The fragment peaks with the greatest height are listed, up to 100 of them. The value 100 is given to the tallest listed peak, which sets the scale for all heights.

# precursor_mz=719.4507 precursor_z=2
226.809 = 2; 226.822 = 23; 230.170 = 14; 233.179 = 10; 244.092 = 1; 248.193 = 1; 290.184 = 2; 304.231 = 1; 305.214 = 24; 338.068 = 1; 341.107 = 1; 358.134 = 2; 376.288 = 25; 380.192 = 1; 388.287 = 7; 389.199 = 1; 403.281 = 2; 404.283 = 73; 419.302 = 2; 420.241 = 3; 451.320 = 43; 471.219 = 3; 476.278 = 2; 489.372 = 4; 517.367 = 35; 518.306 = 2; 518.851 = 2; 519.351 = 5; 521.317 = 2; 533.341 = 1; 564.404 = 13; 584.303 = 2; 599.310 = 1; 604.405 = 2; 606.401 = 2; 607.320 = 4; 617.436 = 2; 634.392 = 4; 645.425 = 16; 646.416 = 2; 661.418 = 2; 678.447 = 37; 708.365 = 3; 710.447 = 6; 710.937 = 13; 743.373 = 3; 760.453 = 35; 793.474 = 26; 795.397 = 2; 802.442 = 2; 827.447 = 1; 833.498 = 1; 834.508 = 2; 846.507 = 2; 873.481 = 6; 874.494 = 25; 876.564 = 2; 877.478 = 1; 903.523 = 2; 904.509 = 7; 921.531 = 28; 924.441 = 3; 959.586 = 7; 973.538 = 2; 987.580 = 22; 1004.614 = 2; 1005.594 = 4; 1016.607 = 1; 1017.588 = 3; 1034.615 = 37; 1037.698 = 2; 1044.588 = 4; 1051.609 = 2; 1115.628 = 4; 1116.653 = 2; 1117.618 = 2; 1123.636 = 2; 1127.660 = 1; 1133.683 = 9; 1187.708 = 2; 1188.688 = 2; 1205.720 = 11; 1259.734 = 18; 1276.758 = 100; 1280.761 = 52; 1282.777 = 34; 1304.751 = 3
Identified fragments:
- y1 +K[+304.2071], 451.320
- y2 +L, 564.404
- y3 +N, 678.447
- y4 +D, 793.474
- y5 +Q, 921.531
- y6 +I, 1034.615
- b1 +[+304.2071]-V, 404.283
- b2 +I, 517.367
- b3 +Q, 645.425
- b4 +D, 760.453
- b5 +N, 874.494
- b6 +L, 987.580
- y3-17, 661.418
- y5-18, 903.523
- y5-17, 904.509
- y6-18, 1016.607
- y6-17, 1017.588
- a1, 376.288
- a2, 489.372
- a3, 617.436
- a6, 959.586
- precursor-18(2+), 710.447
- precursor-17(2+), 710.937
- internal QD, 244.092
- internal QDN, 358.134
- internal IQDN, 471.219
- tag ion, 305.214
Interpretation: [+304.2071]-VIQDNLK[+304.2071]
Match probability: 99%
Formula: C52[13C]14H114N12[15N]4O18 | Precursor mass error: +1.4 ppm | Matched intensity: 56% | Bonds covered: 6 of 6 | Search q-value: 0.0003 | Precursor neutral mass: 1436.887 Da | Stretches of unproven order: none

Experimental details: Proteins were proteolysed with trypsin. Instrument = Orbitrap Fusion Lumos.